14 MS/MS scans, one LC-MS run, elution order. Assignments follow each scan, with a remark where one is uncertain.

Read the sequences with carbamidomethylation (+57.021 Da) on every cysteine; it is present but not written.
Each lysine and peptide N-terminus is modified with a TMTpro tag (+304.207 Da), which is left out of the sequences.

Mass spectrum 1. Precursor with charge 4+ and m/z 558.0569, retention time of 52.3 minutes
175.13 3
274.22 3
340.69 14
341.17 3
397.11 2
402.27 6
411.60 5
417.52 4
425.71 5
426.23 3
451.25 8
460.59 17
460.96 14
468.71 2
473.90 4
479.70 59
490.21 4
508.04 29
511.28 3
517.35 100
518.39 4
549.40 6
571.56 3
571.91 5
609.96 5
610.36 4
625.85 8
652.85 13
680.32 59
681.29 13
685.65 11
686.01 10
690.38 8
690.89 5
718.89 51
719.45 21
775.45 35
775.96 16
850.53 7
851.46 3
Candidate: ARPHVIGSQEGLYDQVR
Confidence: 0.99
Mods: only the fixed ones
Share of listed intensity explained: 71%
Bond coverage: 8 of 16
Peak annotations:
- 517.35: y4
- 479.70: b11+++
- 680.32: y5
- 718.89: b11++
- 775.45: b12++
- 460.96: b10+++
- 340.69: y5++
- 681.29: y5 13C
- 652.85: b15+++
- 686.01: b16+++
- 625.85: b9++
- 690.38: b10++
- 850.53: y7
- 402.27: y3
- 851.46: y7 13C
- 274.22: y2
- 175.13: y1

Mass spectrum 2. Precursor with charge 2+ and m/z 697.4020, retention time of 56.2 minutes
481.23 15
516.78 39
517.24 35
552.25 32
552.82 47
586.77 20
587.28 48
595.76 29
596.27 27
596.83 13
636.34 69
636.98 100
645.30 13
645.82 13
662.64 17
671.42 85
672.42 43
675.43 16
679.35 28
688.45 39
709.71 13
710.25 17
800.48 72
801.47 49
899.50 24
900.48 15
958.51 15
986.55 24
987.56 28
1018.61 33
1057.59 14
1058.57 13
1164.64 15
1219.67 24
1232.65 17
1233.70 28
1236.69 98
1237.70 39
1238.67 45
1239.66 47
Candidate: AGSLGTVTVER
Confidence: 0.90
Mods: only the fixed ones
Share of listed intensity explained: 8%
Bond coverage: 3 of 10
Peak annotations:
- 688.45: parent-H2O++
- 1018.61: y10
- 1219.67: b10
- 481.23: y9++

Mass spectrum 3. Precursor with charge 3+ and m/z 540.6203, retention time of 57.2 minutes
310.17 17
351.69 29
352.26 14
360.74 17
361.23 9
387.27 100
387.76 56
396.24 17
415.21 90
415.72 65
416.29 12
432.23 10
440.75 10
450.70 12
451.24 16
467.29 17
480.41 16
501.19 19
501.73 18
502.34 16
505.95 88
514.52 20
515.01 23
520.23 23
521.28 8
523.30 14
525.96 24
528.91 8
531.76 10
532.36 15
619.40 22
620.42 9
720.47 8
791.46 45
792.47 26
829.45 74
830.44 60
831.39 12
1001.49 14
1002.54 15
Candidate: NTVTAPGGWGEAR
Confidence: 0.99
Mods: only the fixed ones
Share of listed intensity explained: 35%
Bond coverage: 6 of 12
Peak annotations:
- 415.21: y8++
- 829.45: y8
- 791.46: b5
- 792.47: b5 13C
- 520.23: b2
- 619.40: b3
- 501.19: y10++
- 1002.54: b8
- 1001.49: y10
- 450.70: y9++
- 432.23: y4
- 620.42: b3 13C
- 720.47: b4
- 521.28: b2 13C

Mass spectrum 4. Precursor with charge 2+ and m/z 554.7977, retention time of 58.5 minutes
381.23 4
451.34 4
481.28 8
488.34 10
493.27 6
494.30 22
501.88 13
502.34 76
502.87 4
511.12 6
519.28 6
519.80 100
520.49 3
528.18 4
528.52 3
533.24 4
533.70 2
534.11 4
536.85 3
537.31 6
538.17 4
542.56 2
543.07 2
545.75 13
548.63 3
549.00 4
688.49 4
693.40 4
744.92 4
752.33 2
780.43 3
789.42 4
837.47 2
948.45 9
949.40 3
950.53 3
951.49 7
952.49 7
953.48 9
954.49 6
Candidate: WMASGPR
Confidence: 0.90
Mods: only the fixed ones
Share of listed intensity explained: 6%
Bond coverage: 3 of 6
Peak annotations:
- 545.75: parent-H2O++
- 693.40: b3
- 780.43: b4
- 837.47: b5

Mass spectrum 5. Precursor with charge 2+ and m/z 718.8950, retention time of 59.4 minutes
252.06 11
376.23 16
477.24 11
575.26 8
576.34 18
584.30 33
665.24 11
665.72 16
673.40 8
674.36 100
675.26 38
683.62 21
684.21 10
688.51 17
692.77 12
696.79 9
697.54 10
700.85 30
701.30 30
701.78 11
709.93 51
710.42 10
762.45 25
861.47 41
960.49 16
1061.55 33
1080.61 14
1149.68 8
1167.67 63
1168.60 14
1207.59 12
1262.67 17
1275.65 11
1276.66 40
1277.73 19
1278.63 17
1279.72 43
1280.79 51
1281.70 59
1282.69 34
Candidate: ATVGEVCGALR
Confidence: 0.99
Mods: only the fixed ones
Share of listed intensity explained: 24%
Bond coverage: 5 of 10
Peak annotations:
- 709.93: parent-H2O++
- 861.47: y8 or b6
- 1061.55: y10
- 762.45: b5
- 576.34: b3 or y5
- 1262.67: b10
- 376.23: b1
- 960.49: y9
- 477.24: b2
- 1149.68: b9

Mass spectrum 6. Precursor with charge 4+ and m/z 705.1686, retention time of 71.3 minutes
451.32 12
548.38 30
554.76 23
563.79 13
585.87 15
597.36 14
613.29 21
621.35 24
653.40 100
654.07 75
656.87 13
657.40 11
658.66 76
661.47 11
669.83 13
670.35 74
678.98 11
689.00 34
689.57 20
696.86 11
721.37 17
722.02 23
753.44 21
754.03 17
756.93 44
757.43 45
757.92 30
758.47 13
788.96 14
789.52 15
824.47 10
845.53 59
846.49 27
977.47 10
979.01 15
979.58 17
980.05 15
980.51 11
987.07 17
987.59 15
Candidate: VAEAAVPEVAAEAPVEKPK
Confidence: 0.99
Mods: only the fixed ones
Share of listed intensity explained: 48%
Bond coverage: 8 of 18
Peak annotations:
- 653.40: y6++
- 658.66: y13+++
- 845.53: b6
- 756.93: b13++
- 689.00: y7++
- 548.38: y2
- 846.49: b6 13C
- 621.35: b10++
- 721.37: b12++
- 987.07: y13++
- 585.87: b9++
- 788.96: y9++
- 656.87: b11++
- 451.32: y1
- 824.47: y10++

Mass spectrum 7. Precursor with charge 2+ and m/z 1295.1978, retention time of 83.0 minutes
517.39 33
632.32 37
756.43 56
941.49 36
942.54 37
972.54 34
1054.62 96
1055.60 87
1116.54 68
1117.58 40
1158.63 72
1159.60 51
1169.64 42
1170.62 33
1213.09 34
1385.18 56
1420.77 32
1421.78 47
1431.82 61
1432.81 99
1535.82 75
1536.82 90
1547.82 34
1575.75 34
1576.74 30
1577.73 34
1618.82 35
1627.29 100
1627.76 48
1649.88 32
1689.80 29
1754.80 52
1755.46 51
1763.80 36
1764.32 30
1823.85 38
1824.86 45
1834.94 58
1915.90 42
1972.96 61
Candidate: LVTGPEAADYVDINAPASVNIR
Confidence: 0.90
Mods: only the fixed ones
Share of listed intensity explained: 31%
Bond coverage: 7 of 21
Peak annotations:
- 1054.62: y10
- 1535.82: b12
- 1158.63: b9
- 1431.82: y13
- 756.43: y7
- 1159.60: b9 13C
- 1169.64: y11
- 941.49: y9
- 972.54: b7
- 1170.62: y11 13C
- 517.39: b2
- 1420.77: b11

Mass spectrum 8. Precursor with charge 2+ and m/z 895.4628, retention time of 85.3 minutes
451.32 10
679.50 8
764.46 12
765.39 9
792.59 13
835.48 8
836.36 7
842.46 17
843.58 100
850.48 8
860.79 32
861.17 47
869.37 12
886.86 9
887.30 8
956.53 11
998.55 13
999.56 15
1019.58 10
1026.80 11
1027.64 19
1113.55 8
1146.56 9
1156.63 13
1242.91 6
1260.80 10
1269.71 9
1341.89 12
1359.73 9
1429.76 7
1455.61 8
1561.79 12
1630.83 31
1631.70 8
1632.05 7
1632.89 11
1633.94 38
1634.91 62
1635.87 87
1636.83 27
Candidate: GCLEAYFSGAALAR
Confidence: 0.60
Peak annotations:
- 792.59: y8
- 998.55: b6
- 764.46: b4
- 1026.80: y10
- 886.86: parent-H2O++
- 835.48: b5

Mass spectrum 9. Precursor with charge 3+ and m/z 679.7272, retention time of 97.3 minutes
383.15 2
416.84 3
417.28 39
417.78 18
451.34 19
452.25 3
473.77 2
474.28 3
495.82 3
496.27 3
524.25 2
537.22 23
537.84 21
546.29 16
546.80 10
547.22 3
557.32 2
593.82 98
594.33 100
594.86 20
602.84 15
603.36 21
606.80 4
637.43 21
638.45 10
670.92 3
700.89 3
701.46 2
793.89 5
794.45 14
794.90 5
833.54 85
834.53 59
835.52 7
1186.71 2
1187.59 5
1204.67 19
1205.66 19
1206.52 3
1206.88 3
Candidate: AEWVEATLPVWK
Confidence: 0.90
Mods: only the fixed ones
Share of listed intensity explained: 61%
Bond coverage: 5 of 11
Peak annotations:
- 593.82: b8-H2O++
- 833.54: y4
- 834.53: y4 13C
- 417.28: y4++
- 537.22: b7-H2O++
- 637.43: y2
- 451.34: y1
- 1204.67: b8
- 546.29: b7++
- 602.84: b8++
- 638.45: y2 13C
- 793.89: b11++
- 452.25: y1 13C
- 495.82: b6++
- 700.89: b10++
- 1186.71: b8-H2O
- 473.77: y5++
- 524.25: y6++

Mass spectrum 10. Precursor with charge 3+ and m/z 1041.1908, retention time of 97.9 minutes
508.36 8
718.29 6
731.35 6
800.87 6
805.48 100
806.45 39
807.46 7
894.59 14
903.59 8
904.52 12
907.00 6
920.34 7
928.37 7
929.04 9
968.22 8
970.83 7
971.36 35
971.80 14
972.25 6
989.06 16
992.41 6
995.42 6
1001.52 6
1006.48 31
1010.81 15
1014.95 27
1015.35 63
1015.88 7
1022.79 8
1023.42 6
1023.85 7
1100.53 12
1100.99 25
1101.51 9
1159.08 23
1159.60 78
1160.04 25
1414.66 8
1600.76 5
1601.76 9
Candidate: AAGNIYGQDGYWSWWSAVPAEGK
Confidence: 0.90
Mods: only the fixed ones
Share of listed intensity explained: 35%
Bond coverage: 7 of 22
Peak annotations:
- 805.48: y5
- 806.45: y5 13C
- 1159.08: b18++
- 894.59: b6
- 904.52: y6
- 1100.53: b17-H2O++
- 508.36: y2
- 1414.66: b11
- 928.37: b14-H2O++
- 731.35: b5
- 800.87: b12++
- 1600.76: b12

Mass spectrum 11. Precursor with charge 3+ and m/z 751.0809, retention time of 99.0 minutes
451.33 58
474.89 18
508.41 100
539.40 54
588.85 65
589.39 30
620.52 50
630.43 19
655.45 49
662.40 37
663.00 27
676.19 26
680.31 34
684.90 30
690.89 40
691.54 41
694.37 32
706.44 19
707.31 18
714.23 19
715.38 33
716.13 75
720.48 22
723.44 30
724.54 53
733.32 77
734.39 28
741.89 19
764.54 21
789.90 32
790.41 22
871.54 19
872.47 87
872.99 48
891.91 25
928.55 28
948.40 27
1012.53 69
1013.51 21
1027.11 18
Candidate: M[+15.9949]LGLAAAEVFGFDTGK
Confidence: 0.90
Mods: oxidation on M1
Share of listed intensity explained: 41%
Bond coverage: 9 of 15
Peak annotations:
- 508.41: y2
- 872.47: b14++
- 588.85: b9++
- 451.33: y1
- 539.40: b8++
- 724.54: y4
- 690.89: b11++
- 662.40: b10++
- 723.44: y11++
- 928.55: y6
- 764.54: b12++
- 706.44: y4-H2O
- 871.54: y5
- 474.89: b7++

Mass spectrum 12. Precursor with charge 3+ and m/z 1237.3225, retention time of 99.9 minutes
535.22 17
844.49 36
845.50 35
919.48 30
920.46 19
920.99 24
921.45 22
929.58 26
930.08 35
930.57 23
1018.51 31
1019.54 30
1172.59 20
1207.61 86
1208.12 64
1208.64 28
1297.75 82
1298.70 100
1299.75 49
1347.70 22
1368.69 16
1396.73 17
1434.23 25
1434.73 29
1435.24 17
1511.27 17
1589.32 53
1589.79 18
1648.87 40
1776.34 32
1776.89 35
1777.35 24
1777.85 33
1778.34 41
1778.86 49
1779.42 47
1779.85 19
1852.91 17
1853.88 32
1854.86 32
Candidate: DDGVVEVWYGELADQKPQIDLVTDAVAR
Confidence: 0.90
Mods: only the fixed ones
Share of listed intensity explained: 34%
Bond coverage: 7 of 27
Peak annotations:
- 1207.61: b16++
- 1297.75: y12
- 1648.87: b12-H2O
- 844.49: y8
- 1018.51: b7
- 919.48: b6
- 929.58: y14++
- 1434.23: b20++
- 920.99: y14-NH3++ or y14-H2O++
- 1172.59: y19++
- 920.46: b6 13C
- 535.22: b2
- 1852.91: b14
- 1396.73: y22++ or a10

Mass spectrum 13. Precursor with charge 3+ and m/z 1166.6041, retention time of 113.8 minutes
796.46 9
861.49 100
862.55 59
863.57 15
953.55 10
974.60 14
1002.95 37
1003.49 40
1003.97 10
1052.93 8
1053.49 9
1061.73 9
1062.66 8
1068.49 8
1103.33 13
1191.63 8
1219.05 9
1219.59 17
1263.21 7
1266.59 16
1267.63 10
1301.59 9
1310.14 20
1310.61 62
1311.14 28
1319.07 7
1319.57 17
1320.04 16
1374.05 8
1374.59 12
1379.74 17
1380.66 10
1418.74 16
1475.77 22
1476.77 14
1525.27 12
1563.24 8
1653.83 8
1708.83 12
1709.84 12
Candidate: M[+15.9949]ATDDVDVVITEVGGTVGDIESLPFLETVR
Confidence: 0.90
Mods: oxidation on M1
Share of listed intensity explained: 64%
Bond coverage: 9 of 29
Peak annotations:
- 861.49: y7
- 1310.61: b23-H2O++
- 862.55: y7 13C
- 1003.49: b17-H2O++
- 1475.77: y13
- 1379.74: b10
- 1319.57: b23++
- 1219.59: b21++
- 1418.74: y12
- 1266.59: b9
- 1476.77: y13 13C
- 974.60: y8
- 1708.83: b13
- 1709.84: b13 13C
- 953.55: b6 or b16-H2O++
- 1380.66: b10 13C
- 1267.63: b9 13C
- 1061.73: y9
- 1068.49: b7

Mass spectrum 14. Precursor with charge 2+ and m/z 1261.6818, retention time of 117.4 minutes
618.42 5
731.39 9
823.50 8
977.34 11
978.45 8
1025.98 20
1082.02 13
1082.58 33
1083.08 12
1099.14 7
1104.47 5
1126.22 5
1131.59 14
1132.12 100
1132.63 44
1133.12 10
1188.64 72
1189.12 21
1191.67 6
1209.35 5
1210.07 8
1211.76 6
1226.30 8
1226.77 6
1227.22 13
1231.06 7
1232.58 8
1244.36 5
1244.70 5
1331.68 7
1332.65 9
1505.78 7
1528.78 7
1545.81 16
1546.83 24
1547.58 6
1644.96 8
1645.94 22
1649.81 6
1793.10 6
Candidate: AGDAAALTEQVTIVFEELVIE
Confidence: 0.90
Mods: only the fixed ones
Share of listed intensity explained: 14%
Bond coverage: 6 of 20
Peak annotations:
- 1545.81: b13
- 977.34: y8
- 731.39: y6
- 1644.96: b14
- 978.45: y8 13C
- 1232.58: b10
- 1528.78: b13-NH3
- 1331.68: b11
- 1191.67: y10
- 1104.47: b9

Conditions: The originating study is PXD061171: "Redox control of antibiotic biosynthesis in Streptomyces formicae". The specimen is from Streptomyces formicae. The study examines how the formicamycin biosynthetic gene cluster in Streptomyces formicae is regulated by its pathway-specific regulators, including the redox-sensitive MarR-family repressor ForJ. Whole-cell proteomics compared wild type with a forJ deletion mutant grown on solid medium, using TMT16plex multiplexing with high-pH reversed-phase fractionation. Sample conditions: material: whole-cell biomass; medium: SFM agar; time: 5 days growth. Enzyme: trypsin. The peptide ions were fragmented by CID; the mass spectrometer was Orbitrap Eclipse. MS2 resolution: low (0.5 m/z tolerance).